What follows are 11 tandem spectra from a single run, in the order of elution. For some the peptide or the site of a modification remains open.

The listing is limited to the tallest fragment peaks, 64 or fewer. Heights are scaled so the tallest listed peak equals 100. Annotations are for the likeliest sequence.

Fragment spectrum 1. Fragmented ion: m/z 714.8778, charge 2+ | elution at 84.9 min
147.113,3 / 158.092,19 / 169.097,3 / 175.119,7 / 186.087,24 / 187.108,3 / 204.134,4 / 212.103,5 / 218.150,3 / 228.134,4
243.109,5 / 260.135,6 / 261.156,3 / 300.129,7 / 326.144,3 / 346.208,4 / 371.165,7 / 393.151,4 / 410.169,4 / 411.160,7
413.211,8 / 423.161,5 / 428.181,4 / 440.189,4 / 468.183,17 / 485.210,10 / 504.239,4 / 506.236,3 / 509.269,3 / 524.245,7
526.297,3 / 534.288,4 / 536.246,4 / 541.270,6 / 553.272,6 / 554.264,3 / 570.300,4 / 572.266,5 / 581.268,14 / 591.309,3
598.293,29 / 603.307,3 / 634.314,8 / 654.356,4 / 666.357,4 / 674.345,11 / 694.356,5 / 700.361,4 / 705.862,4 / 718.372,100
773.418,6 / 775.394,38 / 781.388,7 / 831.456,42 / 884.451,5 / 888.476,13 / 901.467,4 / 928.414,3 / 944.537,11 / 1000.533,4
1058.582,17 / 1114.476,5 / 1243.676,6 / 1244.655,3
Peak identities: 147.113 y1+, 218.150 y2+, 346.208 y4+, 534.288 y6+, 718.372 y8+, 831.456 y9+, 944.537 y10+, 1058.582 y11+, 186.087 b2+, 243.109 b3+, 371.165 b4+, 485.210 b5+, 598.293 b6+, 603.307 y7-H2O+, 700.361 y8-H2O+, 468.183 b5-NH3+, 581.268 b6-NH3+, 694.356 b7-NH3+, 158.092 a2+, 570.300 a6+, 228.134 internal-NI, 300.129 internal-GQN, 413.211 internal-GQNI
Best hit: (+57.02)-GAGQNIIPSSTGAAK
Chance of being right: 65%
Other candidates: nothing close

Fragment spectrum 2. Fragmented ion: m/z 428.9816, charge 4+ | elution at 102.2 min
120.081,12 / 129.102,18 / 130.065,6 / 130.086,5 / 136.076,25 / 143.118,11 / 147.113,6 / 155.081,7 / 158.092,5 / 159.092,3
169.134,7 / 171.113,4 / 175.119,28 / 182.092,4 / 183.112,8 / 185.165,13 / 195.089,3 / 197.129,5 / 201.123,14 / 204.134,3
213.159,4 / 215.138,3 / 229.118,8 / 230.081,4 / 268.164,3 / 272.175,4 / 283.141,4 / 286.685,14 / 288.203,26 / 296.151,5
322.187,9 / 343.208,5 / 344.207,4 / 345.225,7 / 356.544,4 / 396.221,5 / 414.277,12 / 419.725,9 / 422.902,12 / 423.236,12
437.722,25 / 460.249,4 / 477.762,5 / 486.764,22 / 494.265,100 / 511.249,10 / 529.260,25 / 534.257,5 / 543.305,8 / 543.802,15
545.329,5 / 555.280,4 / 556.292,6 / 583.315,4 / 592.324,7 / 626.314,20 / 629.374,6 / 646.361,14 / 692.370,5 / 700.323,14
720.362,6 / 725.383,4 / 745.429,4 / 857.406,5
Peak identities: 175.119 y1+, 288.203 y2+, 437.722 y7++, 494.265 y8++, 543.802 y9++, 592.324 y10++, 529.260 b5+, 626.314 b6+, 725.383 b7+, 158.092 y1-NH3+, 857.406 y7-NH3+, 583.315 y10-H2O++, 283.141 b3-H2O+, 396.221 b4-H2O+, 511.249 b5-H2O+, 143.118 internal-IG-CO, 169.134 internal-PV-CO, 171.113 internal-IG, 185.165 internal-VI-CO, 197.129 internal-PV, 201.123 internal-LD-CO, 213.159 internal-VI, 229.118 internal-LD
Best hit: DGKLDPVIGRDEEIR at M+1
Chance of being right: 90%
Other candidates: nothing close

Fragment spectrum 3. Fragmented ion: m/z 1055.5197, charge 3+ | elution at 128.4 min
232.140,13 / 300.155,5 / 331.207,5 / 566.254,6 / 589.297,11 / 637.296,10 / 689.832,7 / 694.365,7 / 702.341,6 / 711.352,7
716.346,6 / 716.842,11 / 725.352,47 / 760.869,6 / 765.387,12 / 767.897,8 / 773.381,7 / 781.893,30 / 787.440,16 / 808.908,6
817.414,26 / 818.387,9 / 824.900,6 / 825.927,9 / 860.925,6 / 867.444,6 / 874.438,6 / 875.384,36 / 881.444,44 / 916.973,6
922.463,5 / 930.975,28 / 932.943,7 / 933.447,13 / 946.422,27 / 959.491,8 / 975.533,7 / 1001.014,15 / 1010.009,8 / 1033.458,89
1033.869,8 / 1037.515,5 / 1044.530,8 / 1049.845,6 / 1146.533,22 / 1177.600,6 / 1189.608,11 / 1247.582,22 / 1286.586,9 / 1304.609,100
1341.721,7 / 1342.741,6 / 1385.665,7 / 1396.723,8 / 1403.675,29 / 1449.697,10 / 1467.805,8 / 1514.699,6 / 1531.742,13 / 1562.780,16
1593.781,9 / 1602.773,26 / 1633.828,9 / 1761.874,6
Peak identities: 232.140 y2+, 331.207 y3+, 589.297 y5+, 875.384 y8+, 946.422 y9+, 1033.458 y10+, 1146.533 y11+, 1247.582 y12+, 1304.609 y13+, 1403.675 y14+, 702.341 y14++, 1531.742 y15+, 1602.773 y16+, 300.155 b2+, 566.254 b4+, 637.296 b5+, 765.387 b6+, 975.533 b8+, 689.832 b12++, 1449.697 b13+, 725.352 b13++, 1562.780 b14+, 781.893 b14++, 1633.828 b15+, 817.414 b15++, 1761.874 b16+, 881.444 b16++, 930.975 b17++, 959.491 b18++, 1010.009 b19++, 1286.586 y13-H2O+, 1385.665 y14-H2O+, 1514.699 y15-NH3+, 716.346 b13-H2O++, 716.842 b13-NH3++, 773.381 b14-NH3++, 808.908 b15-NH3++, 922.463 b17-NH3++, 1001.014 b19-H2O++, 1049.845 precursor-NH3+++
Best hit: (+57.02)-IEEHAKPISDSNAIAQVGTISAGNDEEVGR
Chance of being right: 55%
Other candidates: IE(+57.02)EHAKPISDSNAIAQVGTISAGNDEEVGR (confidence 10%)
The fragments leave the site open.

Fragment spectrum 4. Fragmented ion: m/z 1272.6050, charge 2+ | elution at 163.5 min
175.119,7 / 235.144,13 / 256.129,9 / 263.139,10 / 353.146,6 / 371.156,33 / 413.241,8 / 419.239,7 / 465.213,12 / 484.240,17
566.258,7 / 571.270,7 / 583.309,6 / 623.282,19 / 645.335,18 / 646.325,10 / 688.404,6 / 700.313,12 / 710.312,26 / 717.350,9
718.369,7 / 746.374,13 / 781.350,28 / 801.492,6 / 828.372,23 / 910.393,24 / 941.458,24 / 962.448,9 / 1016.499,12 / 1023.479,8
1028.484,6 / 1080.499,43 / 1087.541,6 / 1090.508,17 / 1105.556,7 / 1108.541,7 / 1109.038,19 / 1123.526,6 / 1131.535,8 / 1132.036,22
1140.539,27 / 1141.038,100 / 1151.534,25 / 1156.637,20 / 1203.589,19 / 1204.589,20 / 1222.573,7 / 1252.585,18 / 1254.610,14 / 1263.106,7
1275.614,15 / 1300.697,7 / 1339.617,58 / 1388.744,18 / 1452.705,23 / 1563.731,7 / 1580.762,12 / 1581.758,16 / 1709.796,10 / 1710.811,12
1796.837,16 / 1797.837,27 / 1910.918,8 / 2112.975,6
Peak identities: 465.213 y4+, 566.258 y5+, 623.282 y6+, 710.312 y7+, 781.350 y8+, 910.393 y9+, 1023.479 y10+, 1080.499 y11+, 1151.534 y12+, 1252.585 y13+, 1339.617 y14+, 1452.705 y15+, 1580.762 y16+, 1709.796 y17+, 1796.837 y18+, 1140.539 y23++, 263.139 b2+, 746.374 b7+, 962.448 b9+, 1090.508 b10+, 1203.589 b11+, 717.350 y8-CH4SO+, 1016.499 y11-CH4SO+, 1087.541 y12-CH4SO+, 1275.614 y14-CH4SO+, 1563.731 y16-NH3+, 1108.541 y23-CH4SO++, 1131.535 y23-H2O++, 235.144 a2+, 256.129 internal-PSA, 371.156 internal-PSAD, 484.240 internal-PSADL, 571.270 internal-PSADLS, 1109.038 y23-CH4SO++ M+1, 1132.036 y23-H2O++ M+1, 1141.038 y23++ M+1, 1204.589 b11+ M+1, 1581.758 y16+ M+1, 1710.811 y17+ M+1, 1797.837 y18+ M+1
Best hit: VYPSADLSEQISTAGLEASGTGNM(+15.99)K at M+2
Chance of being right: 99%
Other candidates: nothing close

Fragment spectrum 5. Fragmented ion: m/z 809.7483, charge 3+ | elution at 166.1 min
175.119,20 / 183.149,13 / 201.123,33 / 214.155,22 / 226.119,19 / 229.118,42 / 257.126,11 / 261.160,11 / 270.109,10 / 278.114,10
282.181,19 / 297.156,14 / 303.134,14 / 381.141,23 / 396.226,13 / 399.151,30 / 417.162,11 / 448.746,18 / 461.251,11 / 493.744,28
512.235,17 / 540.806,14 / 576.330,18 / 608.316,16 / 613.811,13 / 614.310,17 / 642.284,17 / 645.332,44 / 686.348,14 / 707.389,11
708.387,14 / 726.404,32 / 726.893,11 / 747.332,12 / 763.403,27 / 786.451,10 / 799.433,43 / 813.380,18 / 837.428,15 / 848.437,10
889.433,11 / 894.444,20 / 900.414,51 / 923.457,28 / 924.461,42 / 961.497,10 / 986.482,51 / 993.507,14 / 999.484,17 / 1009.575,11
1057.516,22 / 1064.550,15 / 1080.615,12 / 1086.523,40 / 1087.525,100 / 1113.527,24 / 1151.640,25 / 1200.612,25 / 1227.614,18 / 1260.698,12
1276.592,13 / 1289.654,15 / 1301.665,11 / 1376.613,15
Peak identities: 813.380 y7+, 900.414 y8+, 999.484 y9+, 1113.527 y10+, 1276.592 y11+, 986.482 y18++, 686.348 b6+, 799.433 b7+, 448.746 b8++, 1009.575 b9+, 1080.615 b10+, 540.806 b10++, 1151.640 b11+, 576.330 b11++, 282.181 internal-PIA, 417.162 internal-GESE(+14.02)
Best hit: LRGESE(+14.02)LPIAAYNVSGEYAM(+15.99)VK
Chance of being right: 30%
Other candidates: LRGE(+14.02)SELPIAAYNVSGEYAM(+15.99)VK (confidence 30%); LR(+14.02)GESELPIAAYNVSGEYAM(+15.99)VK (confidence 25%)
The fragments leave the site open.

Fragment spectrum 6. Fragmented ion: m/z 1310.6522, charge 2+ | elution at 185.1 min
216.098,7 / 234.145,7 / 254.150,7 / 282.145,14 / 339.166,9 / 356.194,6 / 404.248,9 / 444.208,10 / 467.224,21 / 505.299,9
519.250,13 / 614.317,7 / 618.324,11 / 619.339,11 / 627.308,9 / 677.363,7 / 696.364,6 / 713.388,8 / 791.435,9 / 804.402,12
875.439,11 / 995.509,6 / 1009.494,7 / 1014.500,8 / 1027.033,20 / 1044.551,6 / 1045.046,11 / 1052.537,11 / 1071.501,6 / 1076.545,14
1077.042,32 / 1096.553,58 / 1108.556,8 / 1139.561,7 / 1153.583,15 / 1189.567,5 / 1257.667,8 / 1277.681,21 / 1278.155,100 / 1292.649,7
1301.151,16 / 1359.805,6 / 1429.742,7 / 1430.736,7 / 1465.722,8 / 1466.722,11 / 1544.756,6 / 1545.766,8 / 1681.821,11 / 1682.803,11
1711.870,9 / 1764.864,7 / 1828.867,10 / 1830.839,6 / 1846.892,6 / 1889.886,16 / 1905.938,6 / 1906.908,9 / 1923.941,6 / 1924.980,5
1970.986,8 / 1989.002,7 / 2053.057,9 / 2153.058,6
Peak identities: 234.145 y2+, 404.248 y4+, 505.299 y5+, 619.339 y6+, 791.435 y8+, 995.509 y10+, 1052.537 y11+, 1153.583 y12+, 1429.742 y14+, 1544.756 y15+, 1681.821 y16+, 1076.545 b9+, 1682.803 b15+, 282.145 b2-H2O+, 339.166 b3-H2O+, 467.224 b4-H2O+, 677.363 b6-H2O+, 804.402 b14-H2O++, 216.098 internal-TGG, 1430.736 y14+ M+1, 1545.766 y15+ M+1
Best hit: E(+57.02)LGQPIIMHDYITGGFTANTGLSK
Chance of being right: 30%
Other candidates: (+57.02)-ELGQPIIMHDYITGGFTANTGLSK (confidence 30%)
The fragments leave the site open.

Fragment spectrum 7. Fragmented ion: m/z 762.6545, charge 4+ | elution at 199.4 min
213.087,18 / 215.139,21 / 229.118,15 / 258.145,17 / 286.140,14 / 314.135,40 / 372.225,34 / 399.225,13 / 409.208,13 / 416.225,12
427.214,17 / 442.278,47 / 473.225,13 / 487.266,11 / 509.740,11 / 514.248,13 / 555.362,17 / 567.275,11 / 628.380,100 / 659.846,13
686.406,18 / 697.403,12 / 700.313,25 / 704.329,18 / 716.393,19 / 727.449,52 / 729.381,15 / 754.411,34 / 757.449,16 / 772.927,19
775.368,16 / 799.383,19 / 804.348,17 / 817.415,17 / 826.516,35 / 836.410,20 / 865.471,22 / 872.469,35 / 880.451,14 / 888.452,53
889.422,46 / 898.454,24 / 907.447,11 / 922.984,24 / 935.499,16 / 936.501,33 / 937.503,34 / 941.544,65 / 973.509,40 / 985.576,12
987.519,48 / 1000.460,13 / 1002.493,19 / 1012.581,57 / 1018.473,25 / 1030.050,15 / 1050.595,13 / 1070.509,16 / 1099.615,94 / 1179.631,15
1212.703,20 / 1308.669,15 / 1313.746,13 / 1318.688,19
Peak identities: 1318.688 y12+, 659.846 y12++, 716.393 y13++, 772.927 y14++, 865.471 y16++, 922.984 y17++, 973.509 y18++, 1030.050 y19++, 704.329 b6+, 817.415 b7+, 409.208 b7++, 888.452 b8+, 987.519 b9+
Best hit: KAM(+15.99)LEDIAVLTN(+0.98)GQLITEDAGLKLENTK at M+2
Chance of being right: 90%
Other candidates: nothing close

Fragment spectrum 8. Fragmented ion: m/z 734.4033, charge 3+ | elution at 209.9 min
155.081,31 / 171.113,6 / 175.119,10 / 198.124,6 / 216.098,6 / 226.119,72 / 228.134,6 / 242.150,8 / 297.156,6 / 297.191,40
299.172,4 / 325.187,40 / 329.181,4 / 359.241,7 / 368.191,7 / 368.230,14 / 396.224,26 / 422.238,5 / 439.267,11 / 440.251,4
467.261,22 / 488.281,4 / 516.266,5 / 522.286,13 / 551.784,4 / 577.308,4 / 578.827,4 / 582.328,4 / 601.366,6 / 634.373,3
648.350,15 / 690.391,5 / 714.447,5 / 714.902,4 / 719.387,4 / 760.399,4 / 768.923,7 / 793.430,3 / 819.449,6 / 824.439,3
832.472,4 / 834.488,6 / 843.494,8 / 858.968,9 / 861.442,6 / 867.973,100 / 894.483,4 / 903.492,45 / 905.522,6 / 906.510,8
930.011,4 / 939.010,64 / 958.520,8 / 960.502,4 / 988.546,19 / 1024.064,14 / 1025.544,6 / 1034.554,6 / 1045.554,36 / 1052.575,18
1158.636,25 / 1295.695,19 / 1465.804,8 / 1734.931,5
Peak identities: 175.119 y1+, 359.241 y3+, 488.281 y4+, 601.366 y5+, 714.447 y6+, 843.494 y7+, 958.520 y8+, 1045.554 y9+, 1158.636 y10+, 1295.695 y11+, 648.350 y11++, 1465.804 y13+, 768.923 y14++, 819.449 y15++, 1734.931 y16+, 867.973 y16++, 903.492 y17++, 939.010 y18++, 988.546 y19++, 1024.064 y20++, 1052.575 y21++, 155.081 b2+, 226.119 b3+, 325.187 b4+, 396.224 b5+, 467.261 b6+, 906.510 b11+, 522.286 b12++, 578.827 b13++, 858.968 y16-H2O++, 894.483 y17-H2O++, 930.011 y18-H2O++, 1025.544 b12-H2O+, 198.124 a3+, 297.191 a4+, 368.230 a5+, 439.267 a6+, 171.113 internal-AV, 228.134 internal-GAV, 242.150 internal-AVA, 299.172 internal-GAVA, 440.251 internal-PTAGL, 577.308 internal-PTAGLH
Best hit: PGAVAAPTAGLHLSDELLEALR
Chance of being right: 99%
Other candidates: nothing close

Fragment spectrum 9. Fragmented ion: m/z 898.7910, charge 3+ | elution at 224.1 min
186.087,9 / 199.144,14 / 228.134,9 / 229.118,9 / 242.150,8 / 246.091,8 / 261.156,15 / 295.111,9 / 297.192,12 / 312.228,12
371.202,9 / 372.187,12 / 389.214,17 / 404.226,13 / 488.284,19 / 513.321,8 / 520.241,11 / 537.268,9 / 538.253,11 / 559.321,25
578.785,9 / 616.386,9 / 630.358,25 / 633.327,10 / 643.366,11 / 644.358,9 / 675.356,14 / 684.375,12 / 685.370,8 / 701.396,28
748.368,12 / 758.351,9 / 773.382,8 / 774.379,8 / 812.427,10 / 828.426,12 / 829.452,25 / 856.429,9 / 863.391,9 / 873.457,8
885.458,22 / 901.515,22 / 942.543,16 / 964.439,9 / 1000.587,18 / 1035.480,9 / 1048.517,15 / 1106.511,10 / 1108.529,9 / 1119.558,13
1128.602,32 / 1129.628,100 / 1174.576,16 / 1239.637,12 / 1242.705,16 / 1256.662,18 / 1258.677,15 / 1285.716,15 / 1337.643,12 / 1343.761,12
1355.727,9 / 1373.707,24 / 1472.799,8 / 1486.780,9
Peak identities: 748.368 y7+, 863.391 y8+, 964.439 y9+, 1035.480 y10+, 1106.511 y11+, 246.091 b2+
Best hit: NMITGAAQMDGAILVVAATDGPM(+15.99)AQTK at M+3
Chance of being right: 55%
Other candidates: nothing close

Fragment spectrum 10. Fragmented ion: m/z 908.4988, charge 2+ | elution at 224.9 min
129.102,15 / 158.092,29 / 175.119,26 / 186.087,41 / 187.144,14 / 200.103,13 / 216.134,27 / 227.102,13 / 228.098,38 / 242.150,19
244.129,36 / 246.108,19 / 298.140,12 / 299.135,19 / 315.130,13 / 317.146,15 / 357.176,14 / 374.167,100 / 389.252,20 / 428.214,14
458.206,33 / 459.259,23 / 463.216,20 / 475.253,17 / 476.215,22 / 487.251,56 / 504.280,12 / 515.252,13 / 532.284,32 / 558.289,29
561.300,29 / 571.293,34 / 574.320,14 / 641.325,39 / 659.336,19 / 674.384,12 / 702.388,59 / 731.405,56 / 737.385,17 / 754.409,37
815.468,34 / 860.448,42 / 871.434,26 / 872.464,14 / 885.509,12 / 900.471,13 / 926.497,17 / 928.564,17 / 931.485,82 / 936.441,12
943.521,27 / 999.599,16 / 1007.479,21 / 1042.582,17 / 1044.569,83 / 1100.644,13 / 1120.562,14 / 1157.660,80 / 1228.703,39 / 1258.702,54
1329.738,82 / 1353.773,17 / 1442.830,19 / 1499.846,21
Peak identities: 175.119 y1+, 389.252 y3+, 504.280 y4+, 561.300 y5+, 674.384 y6+, 731.405 y7+, 860.448 y8+, 931.485 y9+, 1044.569 y10+, 1157.660 y11+, 1258.702 y12+, 1329.738 y13+, 1442.830 y14+, 1499.846 y15+, 246.108 b2+, 317.146 b3+, 374.167 b4+, 487.251 b5+, 558.289 b6+, 659.336 b7+, 885.509 b9+, 158.092 y1-NH3+, 228.098 b2-H2O+, 299.135 b3-H2O+, 641.325 b7-H2O+, 754.409 b8-H2O+, 459.259 a5+, 242.150 internal-AGI, 357.176 internal-EGLG
Best hit: (+57.02)-STAGIATLLAEGLGDTIR
Chance of being right: 75%
Other candidates: nothing close

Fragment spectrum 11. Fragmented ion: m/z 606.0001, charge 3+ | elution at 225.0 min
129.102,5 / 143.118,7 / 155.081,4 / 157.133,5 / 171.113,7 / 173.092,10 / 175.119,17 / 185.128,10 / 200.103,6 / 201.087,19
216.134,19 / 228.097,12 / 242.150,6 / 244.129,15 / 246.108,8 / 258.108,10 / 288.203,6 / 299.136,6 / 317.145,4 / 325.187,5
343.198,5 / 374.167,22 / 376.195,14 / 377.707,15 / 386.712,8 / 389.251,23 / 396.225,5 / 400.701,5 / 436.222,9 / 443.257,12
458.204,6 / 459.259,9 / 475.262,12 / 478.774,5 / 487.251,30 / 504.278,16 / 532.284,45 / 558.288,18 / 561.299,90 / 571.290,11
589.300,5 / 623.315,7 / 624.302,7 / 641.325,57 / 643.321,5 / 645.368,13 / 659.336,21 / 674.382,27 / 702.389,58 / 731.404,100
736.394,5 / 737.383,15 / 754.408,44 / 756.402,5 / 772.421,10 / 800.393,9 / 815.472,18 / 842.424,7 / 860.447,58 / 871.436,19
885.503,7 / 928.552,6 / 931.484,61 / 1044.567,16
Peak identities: 175.119 y1+, 288.203 y2+, 389.251 y3+, 504.278 y4+, 561.299 y5+, 674.382 y6+, 731.404 y7+, 860.447 y8+, 931.484 y9+, 1044.567 y10+, 246.108 b2+, 317.145 b3+, 374.167 b4+, 487.251 b5+, 558.288 b6+, 659.336 b7+, 772.421 b8+, 885.503 b9+, 244.129 y4-NH3++, 228.097 b2-H2O+, 299.136 b3-H2O+, 641.325 b7-H2O+, 754.408 b8-H2O+, 459.259 a5+, 143.118 internal-GI-CO, 155.081 internal-TA-H2O, 157.133 internal-IA-CO, 171.113 internal-GI, 173.092 internal-TA, 185.128 internal-IA, 201.087 internal-AE, 242.150 internal-AGI, 258.108 internal-AEG, 343.198 internal-TAGI
Best hit: (+57.02)-STAGIATLLAEGLGDTIR
Chance of being right: 60%
Other candidates: nothing close

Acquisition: The proteins had been digested by trypsin. Data were collected with HCD fragmentation on Q Exactive.